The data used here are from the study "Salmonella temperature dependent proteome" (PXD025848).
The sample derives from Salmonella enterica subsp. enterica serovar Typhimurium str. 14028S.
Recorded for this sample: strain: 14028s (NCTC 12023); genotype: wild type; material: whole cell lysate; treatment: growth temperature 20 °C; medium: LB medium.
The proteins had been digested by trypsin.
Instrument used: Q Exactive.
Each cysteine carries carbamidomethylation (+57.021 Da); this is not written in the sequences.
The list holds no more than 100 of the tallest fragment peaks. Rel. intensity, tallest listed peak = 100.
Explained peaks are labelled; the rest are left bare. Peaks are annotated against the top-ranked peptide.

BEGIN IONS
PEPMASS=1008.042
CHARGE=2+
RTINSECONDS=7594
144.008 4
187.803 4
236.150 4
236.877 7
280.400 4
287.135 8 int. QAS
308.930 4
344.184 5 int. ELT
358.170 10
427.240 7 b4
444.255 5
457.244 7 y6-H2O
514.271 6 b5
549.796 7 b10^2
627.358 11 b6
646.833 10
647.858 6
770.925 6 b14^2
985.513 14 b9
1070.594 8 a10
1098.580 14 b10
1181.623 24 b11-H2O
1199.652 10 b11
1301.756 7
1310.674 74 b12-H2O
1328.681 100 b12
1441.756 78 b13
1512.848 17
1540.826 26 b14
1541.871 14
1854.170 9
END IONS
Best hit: ARQASITQELTEIVSGAAAV, 90%
Mods: none
Molecular formula: C85H147N25O31
Intensity explained: 79%
Neutral mass: 2014.069 Da